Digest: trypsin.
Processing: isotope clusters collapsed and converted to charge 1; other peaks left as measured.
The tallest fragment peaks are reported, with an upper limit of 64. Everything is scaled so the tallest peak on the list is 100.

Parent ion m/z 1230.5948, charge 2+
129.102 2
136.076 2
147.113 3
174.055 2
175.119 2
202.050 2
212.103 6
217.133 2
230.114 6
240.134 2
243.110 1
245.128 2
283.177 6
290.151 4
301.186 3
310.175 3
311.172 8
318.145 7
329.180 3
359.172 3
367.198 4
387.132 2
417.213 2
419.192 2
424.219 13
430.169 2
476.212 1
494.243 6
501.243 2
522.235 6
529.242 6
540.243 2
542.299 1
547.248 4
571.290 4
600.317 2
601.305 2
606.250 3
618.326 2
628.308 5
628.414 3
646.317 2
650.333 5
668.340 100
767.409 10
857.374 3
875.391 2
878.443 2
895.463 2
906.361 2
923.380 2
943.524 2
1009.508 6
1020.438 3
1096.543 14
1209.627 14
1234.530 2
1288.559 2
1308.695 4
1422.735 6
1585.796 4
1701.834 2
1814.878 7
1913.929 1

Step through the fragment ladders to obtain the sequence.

Neutral mass 2459.175 Da (precursor m/z 1230.5948, 2+).

y series, read from the C-terminus, starting from water plus a proton (19.018):
y1 147.113: +128.095 = K
y2 310.175: +163.062 = Y
y3 367.198: +57.023 = G
y4 424.219: +57.021 = G
y5 571.290: +147.071 = F
y6 668.340: +97.050 = P
y7 767.409: +99.069 = V
y8 895.463: +128.054 = Q
y9 1009.508: +114.045 = N
y10 1096.543: +87.035 = S
y11 1209.627: +113.084 = L/I
y12 1308.695: +99.068 = V
y13 1422.735: +114.040 = N
y14 1585.796: +163.061 = Y
y16 1814.878: +229.082 = a gap (could be D + N, in either order)
y17 1913.929: +99.051 = V
Last y -> MH+ (whole peptide): 546.25 = an unresolved gap

b series from the N-terminal end, starting value H+ (1.007):
b ion 230.114: +229.107 = a gap (could be Q + T, in either order)
b ion 329.180: +99.066 = V
b ion 547.248: +218.068 = a gap (could be A + M(+15.99), or M + S, in either order)
b ion 646.317: +99.069 = V
b ion 875.391: +229.074 = a gap (could be D + N, in either order)

These steps get as far as {229.107}V{218.068}V{229.074}YNVLSNQVPFGGYK, leaving the gaps open. L stands for leucine or isoleucine, which have the same mass.

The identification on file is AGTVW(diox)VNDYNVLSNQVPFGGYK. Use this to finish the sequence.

AGT weighs 229.106, for the gap of 229.107.
W(diox) weighs 218.069, for the gap of 218.068.
ND weighs 229.070, for the gap of 229.074.
Its calculated mass is 2459.176 Da, and the precursor gives 2459.175.

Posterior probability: 90%
Peak annotations: {"147.113": "y1", "310.175": "y2", "367.198": "y3", "424.219": "y4", "571.290": "y5", "668.340": "y6", "767.409": "y7", "895.463": "y8", "1009.508": "y9", "1096.543": "y10", "1209.627": "y11", "1308.695": "y12", "1422.735": "y13", "1585.796": "y14", "1814.878": "y16", "1913.929": "y17", "230.114": "b3", "329.180": "b4", "547.248": "b5", "646.317": "b6", "875.391": "b8", "129.102": "y1-H2O", "878.443": "y8-NH3", "212.103": "b3-H2O", "311.172": "b4-H2O", "529.242": "b5-H2O", "628.308": "b6-H2O", "857.374": "b8-H2O", "1020.438": "b9-H2O", "1234.530": "b11-NH3", "301.186": "a4", "618.326": "a6", "217.133": "internal PF-CO", "243.110": "internal NQ", "245.128": "internal PF", "290.151": "internal VW(diox)-CO", "318.145": "internal VW(diox)", "359.172": "internal PFGG", "417.213": "internal VW(diox)V", "419.192": "internal TVW(diox)", "476.212": "internal GTVW(diox)", "522.235": "internal PFGGY", "136.076": "imm Y"}